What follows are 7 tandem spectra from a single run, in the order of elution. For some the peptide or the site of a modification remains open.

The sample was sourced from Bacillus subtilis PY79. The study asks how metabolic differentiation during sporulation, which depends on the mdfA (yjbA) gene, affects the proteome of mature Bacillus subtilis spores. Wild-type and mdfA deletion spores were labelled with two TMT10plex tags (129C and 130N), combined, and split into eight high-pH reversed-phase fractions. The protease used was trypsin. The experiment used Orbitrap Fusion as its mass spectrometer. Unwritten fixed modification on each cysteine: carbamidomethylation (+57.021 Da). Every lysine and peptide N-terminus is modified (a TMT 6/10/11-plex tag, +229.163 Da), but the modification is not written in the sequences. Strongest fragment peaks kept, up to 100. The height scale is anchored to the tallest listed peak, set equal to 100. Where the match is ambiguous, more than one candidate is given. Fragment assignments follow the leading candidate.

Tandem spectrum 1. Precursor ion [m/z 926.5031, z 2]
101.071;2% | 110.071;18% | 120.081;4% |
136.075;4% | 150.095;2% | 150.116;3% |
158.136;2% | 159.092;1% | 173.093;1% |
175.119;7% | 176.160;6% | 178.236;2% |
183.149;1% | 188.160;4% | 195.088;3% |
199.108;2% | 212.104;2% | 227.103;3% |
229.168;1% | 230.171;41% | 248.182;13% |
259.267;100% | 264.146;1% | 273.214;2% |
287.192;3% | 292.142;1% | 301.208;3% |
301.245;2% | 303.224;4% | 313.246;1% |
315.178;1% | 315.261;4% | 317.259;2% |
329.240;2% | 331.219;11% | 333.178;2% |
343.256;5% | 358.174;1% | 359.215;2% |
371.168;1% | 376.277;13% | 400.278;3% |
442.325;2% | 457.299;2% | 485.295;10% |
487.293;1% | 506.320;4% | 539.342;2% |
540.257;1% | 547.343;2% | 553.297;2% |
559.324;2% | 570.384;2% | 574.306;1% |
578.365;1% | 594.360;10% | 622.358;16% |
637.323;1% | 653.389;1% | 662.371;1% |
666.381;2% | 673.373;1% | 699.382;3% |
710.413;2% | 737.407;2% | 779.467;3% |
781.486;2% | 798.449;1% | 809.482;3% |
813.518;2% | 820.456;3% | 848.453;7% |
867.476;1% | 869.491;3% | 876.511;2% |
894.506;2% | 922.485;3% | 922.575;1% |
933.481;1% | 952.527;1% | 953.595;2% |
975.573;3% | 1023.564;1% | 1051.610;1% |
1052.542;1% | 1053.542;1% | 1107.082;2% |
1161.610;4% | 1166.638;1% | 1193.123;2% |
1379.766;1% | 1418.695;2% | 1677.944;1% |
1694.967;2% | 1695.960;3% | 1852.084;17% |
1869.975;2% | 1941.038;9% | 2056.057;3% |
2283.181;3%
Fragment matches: y1 +K = 376.28; y2 +Y = 539.34; b1 +L = 343.26; b2 +Y = 506.32; b3 +F = 653.39; b4 +G = 710.41; b5 +V = 809.48; b6 +I = 922.58; b7 +E = 1051.61; b8 +N(deam) = 1166.64; y4-CH4SO = 737.41; a1 = 315.26; a5 = 781.49; p-CH4SO++ = 894.51; imm F = 120.08; imm Y = 136.08; whole tag = 230.17
Candidate peptides:
* LYFGVIEN(deam)M(ox)YK (confidence 0.85)

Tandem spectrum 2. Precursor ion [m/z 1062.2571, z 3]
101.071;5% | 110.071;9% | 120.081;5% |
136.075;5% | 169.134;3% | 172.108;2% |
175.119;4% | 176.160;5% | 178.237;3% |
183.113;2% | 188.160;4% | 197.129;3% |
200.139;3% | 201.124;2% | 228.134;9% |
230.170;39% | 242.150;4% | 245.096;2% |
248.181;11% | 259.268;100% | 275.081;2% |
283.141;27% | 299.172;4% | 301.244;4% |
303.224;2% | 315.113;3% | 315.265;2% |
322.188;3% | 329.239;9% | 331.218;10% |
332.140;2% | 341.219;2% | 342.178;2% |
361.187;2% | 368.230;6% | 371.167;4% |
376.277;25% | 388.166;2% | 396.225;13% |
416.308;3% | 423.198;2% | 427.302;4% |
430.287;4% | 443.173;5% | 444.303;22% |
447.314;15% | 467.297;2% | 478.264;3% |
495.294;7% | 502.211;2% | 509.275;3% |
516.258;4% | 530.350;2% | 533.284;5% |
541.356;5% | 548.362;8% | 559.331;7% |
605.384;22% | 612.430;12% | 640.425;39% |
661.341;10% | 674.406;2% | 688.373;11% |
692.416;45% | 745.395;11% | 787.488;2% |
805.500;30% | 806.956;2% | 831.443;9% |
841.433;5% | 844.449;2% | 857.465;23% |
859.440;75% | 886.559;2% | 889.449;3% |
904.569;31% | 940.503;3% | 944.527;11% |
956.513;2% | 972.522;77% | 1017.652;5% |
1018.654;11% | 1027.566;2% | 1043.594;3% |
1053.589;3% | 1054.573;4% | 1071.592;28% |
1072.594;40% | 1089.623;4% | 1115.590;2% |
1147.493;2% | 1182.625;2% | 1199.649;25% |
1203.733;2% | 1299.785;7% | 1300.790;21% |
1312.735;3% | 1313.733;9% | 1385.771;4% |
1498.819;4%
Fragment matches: y1 +K = 376.28; y2 +A = 447.31; y3 +T = 548.36; y4 +G = 605.38; y5 +S = 692.42; y6 +I = 805.50; y7 +V = 904.57; y8 +I = 1017.65; y11 +PGQ = 1299.79; b1 +V = 329.24; b2 +T = 430.29; b3 +E = 559.33; b4 +E = 688.37; b5 +G = 745.40; b6 +N = 859.44; b7 +L = 972.52; b8 +V = 1071.59; b9 +Q = 1199.65; b10 +L = 1312.74; y3-H2O = 530.35; y5-H2O = 674.41; y6-H2O = 787.49; y7-H2O = 886.56; b6-H2O = 841.43; b8-H2O = 1053.59; b8-NH3 = 1054.57; b9-NH3 = 1182.63; a1 = 301.24; a6 = 831.44; a7 = 944.53; a8 = 1043.59; internal IS-H2O = 183.11; internal NL-CO = 200.14; internal IS = 201.12; internal NL = 228.13; internal QL = 242.15; internal NC = 275.08; internal PGQ = 283.14; internal LAN = 299.17; internal CPG = 315.11; internal LVQ = 341.22; internal NLN = 342.18; internal LNC = 388.17; internal PGQI = 396.23; internal CPGQ = 443.17; internal PGQIV = 495.29; internal NLNC = 502.21; imm Q = 101.07; whole tag = 230.17; y8 iso1 = 1018.65; b8 iso1 = 1072.59; y11 iso1 = 1300.79; b10 iso1 = 1313.73
Candidate peptides:
* VTEEGNLVQLANLNCPGQIVISGTAK via the M+1 peak (confidence 0.85)
* VTEEGNLVQLAN(deam)LNCPGQIVISGTAK (confidence 0.10)
The extra dalton could be deamidation or an isotope peak.
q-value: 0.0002

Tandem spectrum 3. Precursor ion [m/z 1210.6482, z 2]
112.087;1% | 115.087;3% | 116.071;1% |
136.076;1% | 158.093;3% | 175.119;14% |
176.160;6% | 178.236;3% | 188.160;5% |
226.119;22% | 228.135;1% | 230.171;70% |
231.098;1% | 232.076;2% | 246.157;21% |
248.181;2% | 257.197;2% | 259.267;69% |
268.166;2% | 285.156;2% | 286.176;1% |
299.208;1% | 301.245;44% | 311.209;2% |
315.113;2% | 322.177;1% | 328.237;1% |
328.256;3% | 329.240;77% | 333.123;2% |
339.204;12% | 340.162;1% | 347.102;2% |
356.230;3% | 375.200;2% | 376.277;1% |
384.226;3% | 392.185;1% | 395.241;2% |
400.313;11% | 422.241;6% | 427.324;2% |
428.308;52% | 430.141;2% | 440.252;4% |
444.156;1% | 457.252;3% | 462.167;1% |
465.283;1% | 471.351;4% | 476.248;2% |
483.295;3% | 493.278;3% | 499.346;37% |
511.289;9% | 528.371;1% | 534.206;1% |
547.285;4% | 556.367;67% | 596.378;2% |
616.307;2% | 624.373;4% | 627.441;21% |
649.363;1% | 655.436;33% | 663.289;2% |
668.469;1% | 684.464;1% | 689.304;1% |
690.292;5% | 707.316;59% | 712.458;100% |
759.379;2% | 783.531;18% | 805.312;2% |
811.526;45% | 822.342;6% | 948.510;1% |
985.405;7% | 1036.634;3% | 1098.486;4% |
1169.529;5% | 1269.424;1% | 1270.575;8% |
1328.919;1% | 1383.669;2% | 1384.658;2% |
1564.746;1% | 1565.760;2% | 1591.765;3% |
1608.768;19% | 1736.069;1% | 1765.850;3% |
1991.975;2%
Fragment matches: y1 +R = 175.12; y2 +A = 246.16; y3 +E = 375.20; y4 +T = 476.25; y5 +A = 547.29; y6 +C = 707.32; y7 +D = 822.34; y8 +Y = 985.41; y9 +I = 1098.49; y10 +A = 1169.53; y11 +T = 1270.58; y12 +I = 1383.67; y14 +PQ = 1608.77; y19 = 1991.98; b1 +V = 329.24; b2 +V = 428.31; b3 +A = 499.35; b4 +G = 556.37; b5 +V = 655.44; b6 +G = 712.46; b7 +V = 811.53; b9 +PQ = 1036.63; y1-NH3 = 158.09; y6-H2O = 689.30; y6-NH3 = 690.29; y7-NH3 = 805.31; a1 = 301.25; a2 = 400.31; a3 = 471.35; a4 = 528.37; a5 = 627.44; a6 = 684.46; a7 = 783.53; internal PQ = 226.12; internal VAG = 228.14; internal TE = 231.10; internal CA = 232.08; internal ITA-H2O = 268.17; internal AGVG = 285.16; internal ITA = 286.18; internal CAT-H2O = 315.11; internal CAT = 333.12; internal PQI = 339.20; internal DCA = 347.10; internal IYD = 392.19; internal PQIT = 440.25; internal CATE = 462.17; internal PQITA = 511.29; internal PQITAI = 624.37; imm R-NH3 = 112.09; imm Y = 136.08; whole tag = 230.17
Candidate peptides:
* VVAGVGVPQITAIYDCATEAR via the M+1 peak (confidence 0.99)
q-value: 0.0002

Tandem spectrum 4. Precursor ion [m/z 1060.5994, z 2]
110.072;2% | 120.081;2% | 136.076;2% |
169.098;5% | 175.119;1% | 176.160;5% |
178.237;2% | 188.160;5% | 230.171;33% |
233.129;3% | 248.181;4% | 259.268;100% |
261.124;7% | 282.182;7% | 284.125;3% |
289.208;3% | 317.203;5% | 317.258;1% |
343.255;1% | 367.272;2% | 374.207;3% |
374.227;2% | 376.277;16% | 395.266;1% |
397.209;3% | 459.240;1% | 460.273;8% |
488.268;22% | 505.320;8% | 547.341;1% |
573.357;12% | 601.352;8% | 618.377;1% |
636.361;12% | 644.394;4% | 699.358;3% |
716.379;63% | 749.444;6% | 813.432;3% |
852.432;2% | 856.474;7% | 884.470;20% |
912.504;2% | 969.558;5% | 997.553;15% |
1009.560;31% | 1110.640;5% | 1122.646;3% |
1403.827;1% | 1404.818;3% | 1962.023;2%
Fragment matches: y1 +K = 376.28; y2 +E = 505.32; y3 +M = 636.36; y4 +I = 749.44; y5 +Y = 912.50; y6 +P = 1009.56; y7 +I = 1122.65; y10 +PAL = 1403.83; b1 +S = 317.20; b2 +G = 374.23; b3 +N = 488.27; b4 +I = 601.35; b5 +D = 716.38; b6 +P = 813.43; b7 +A = 884.47; b8 +L = 997.55; b9 +I = 1110.64; b5-NH3 = 699.36; a1 = 289.21; a3 = 460.27; a4 = 573.36; a7 = 856.47; a8 = 969.56; internal PA = 169.10; internal PY-CO = 233.13; internal PY = 261.12; internal PAL = 282.18; internal DPA = 284.13; internal IPY = 374.21; internal PALI = 395.27; internal IDPA = 397.21; imm Y = 136.08; whole tag = 230.17; y10 iso1 = 1404.82
Candidate peptides:
* SGNIDPALIPYIMEK via the M+1 peak (confidence 0.99)
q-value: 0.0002

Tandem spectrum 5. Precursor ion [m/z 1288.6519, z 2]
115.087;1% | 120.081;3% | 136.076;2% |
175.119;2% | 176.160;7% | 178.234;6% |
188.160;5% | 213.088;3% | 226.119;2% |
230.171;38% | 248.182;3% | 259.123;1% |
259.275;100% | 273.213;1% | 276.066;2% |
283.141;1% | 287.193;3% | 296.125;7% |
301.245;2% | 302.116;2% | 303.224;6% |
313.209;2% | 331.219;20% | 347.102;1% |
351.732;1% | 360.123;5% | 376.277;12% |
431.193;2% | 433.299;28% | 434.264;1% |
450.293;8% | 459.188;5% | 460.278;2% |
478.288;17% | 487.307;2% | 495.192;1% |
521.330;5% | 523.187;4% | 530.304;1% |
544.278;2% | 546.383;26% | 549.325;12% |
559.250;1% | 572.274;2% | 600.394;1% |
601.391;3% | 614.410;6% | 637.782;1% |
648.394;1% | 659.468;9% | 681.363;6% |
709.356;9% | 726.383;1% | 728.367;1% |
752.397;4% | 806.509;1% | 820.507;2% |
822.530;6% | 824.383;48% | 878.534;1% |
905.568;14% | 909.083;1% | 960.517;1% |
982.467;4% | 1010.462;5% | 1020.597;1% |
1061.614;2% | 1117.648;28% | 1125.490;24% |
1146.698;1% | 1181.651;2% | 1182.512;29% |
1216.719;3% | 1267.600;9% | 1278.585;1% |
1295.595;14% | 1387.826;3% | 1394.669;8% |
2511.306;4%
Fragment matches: y1 +K = 376.28; y2 +G = 433.30; y3 +L = 546.38; y4 +I = 659.47; y5 +Y = 822.53; y8 +PDM(ox) = 1181.65; b1 +T = 331.22; b2 +F = 478.29; b3 +A = 549.33; b4 +C = 709.36; b5 +D = 824.38; b6 +W = 1010.46; b7 +D = 1125.49; b8 +G = 1182.51; b9 +I = 1295.60; b10 +V = 1394.67; y6-CH4SO = 905.57; y7-CH4SO = 1020.60; y8-CH4SO = 1117.65; y9-CH4SO = 1216.72; b2-H2O = 460.28; a1 = 303.22; a2 = 450.29; a3 = 521.33; a4 = 681.36; a6 = 982.47; a9 = 1267.60; internal PD = 213.09; internal CD = 276.07; internal DW = 302.12; internal ACD = 347.10; internal PDM(ox) = 360.12; internal PDM(ox)Y = 523.19; imm F = 120.08; imm Y = 136.08; whole tag = 230.17
Candidate peptides:
* TFACDWDGIVPDM(ox)YILGK via the M+1 peak (confidence 0.98)
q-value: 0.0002

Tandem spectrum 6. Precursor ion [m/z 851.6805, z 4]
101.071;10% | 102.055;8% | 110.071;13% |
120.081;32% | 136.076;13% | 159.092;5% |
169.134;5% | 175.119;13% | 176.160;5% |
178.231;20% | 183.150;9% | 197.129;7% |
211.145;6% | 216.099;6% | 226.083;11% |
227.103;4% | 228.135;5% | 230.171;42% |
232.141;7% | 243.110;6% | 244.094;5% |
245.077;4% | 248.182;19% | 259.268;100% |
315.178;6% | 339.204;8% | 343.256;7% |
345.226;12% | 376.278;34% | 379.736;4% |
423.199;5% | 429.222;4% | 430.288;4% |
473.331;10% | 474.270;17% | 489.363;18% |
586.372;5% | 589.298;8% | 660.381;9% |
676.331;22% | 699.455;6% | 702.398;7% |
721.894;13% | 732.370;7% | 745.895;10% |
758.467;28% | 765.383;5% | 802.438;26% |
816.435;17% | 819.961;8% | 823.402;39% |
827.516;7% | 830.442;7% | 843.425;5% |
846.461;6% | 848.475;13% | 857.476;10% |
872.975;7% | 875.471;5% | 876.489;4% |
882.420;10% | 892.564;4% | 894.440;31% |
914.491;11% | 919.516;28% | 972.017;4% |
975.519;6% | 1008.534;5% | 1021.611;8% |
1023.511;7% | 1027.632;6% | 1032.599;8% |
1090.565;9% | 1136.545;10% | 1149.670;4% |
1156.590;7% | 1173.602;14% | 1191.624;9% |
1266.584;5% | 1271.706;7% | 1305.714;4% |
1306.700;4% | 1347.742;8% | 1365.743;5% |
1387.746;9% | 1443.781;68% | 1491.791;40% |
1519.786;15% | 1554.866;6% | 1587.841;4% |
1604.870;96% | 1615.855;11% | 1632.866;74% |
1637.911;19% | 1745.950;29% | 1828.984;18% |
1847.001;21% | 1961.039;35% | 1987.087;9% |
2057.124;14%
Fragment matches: y1 +R = 175.12; y2 +G = 232.14; y3 +L = 345.23; y4 +E = 474.27; y5 +D = 589.30; y6 +S = 676.33; y7 +F = 823.40; y8 +A = 894.44; y10 +NQ = 1136.55; b2 +SI = 430.29; b4 +TE = 660.38; b6 +SQ = 875.47; b8 +NT = 1090.57; b9 +T = 1191.62; b9-H2O = 1173.60; imm Q = 101.07; imm E = 102.06; imm F = 120.08; whole tag = 230.17
Candidate peptides:
* SITESQNTTLM(ox)MIITNLENQAFSDELGR via the M+2 peak (confidence 0.50)
* SITESQNTTLMM(ox)IITNLENQAFSDELGR via the M+2 peak (confidence 0.45)
The fragments leave the site open.

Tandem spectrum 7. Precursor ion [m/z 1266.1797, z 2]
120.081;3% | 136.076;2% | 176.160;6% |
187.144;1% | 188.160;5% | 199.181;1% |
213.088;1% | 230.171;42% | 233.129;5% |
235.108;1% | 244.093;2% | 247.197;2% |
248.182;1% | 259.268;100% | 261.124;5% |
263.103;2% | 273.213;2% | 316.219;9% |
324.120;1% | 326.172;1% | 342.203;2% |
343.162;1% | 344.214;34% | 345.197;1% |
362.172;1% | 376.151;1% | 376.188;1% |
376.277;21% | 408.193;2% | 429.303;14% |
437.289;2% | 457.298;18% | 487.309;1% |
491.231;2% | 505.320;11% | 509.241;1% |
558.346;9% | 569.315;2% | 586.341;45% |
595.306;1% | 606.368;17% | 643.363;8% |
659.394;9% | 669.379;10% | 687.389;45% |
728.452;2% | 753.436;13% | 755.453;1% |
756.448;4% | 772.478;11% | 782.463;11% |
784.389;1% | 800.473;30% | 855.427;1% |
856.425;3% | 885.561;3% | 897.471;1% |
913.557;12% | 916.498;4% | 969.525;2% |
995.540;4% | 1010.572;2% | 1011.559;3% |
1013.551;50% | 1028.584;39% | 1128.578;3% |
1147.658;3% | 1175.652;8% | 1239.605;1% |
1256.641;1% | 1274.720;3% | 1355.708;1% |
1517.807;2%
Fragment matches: y1 +K = 376.28; y2 +E = 505.32; y3 +T = 606.37; y4 +F = 753.44; y5 +Y = 916.50; y6 +P = 1013.55; y7 +D = 1128.58; y8 +Q = 1256.64; y9 +V = 1355.71; b1 +N = 344.21; b2 +L = 457.30; b3 +E = 586.34; b4 +T = 687.39; b5 +L = 800.47; b6 +I = 913.56; b7 +D = 1028.58; b8 +F = 1175.65; b9 +V = 1274.72; b11 +QD = 1517.81; y2-H2O = 487.31; y6-H2O = 995.54; y8-NH3 = 1239.61; b3-NH3 = 569.32; b4-H2O = 669.38; b5-H2O = 782.46; b7-H2O = 1010.57; b7-NH3 = 1011.56; a1 = 316.22; a2 = 429.30; a3 = 558.35; a4 = 659.39; a5 = 772.48; a6 = 885.56; a8 = 1147.66; internal DP = 213.09; internal PY-CO = 233.13; internal DF-CO = 235.11; internal QD = 244.09; internal PY = 261.12; internal DF = 263.10; internal LID = 342.20; internal VQD = 343.16; internal DFV = 362.17; internal DPY = 376.15; internal IDF = 376.19; internal PYF = 408.19; internal PYFT = 509.24; imm F = 120.08; imm Y = 136.08; whole tag = 230.17
Candidate peptides:
* NLETLIDFVQDPYFTEK via the M+1 peak (confidence 0.99)
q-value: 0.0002